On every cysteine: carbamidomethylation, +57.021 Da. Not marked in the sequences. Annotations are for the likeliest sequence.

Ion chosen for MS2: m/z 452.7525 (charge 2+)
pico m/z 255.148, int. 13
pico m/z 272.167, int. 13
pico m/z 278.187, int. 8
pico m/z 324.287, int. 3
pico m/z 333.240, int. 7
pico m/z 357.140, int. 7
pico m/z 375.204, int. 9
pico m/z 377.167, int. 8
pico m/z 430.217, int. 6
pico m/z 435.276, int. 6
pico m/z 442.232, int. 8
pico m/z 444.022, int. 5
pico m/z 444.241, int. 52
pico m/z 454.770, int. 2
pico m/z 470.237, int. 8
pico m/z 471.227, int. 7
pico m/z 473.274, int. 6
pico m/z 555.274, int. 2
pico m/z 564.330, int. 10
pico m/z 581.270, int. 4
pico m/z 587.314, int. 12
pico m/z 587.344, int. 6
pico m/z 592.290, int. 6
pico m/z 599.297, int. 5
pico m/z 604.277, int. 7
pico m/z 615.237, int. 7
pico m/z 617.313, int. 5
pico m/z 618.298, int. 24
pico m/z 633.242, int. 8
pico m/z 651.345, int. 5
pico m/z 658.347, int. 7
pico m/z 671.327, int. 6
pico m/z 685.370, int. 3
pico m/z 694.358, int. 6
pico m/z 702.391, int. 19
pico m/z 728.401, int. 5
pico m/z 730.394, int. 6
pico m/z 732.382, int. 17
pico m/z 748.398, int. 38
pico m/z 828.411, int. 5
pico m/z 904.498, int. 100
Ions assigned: 904.50 [prec], 444.24 [prec-NH3^2], 748.40 [y6], 470.24 [b4], 435.28 [y3], 730.39 [b6], 651.35 [y5], 599.30 [b5-H2O], 617.31 [b5]
Ranking:
1. RPSEFLR	very strong, 98%
Formula: C40H65N13O11 | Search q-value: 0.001 | Taxon: Flavobacterium johnsoniae

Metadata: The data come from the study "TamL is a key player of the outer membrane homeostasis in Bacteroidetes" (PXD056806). Derived from Flavobacterium johnsoniae. Experimental condition: medium: CYE medium. Proteolysis was carried out with trypsin. Spectra were acquired on timsTOF Pro.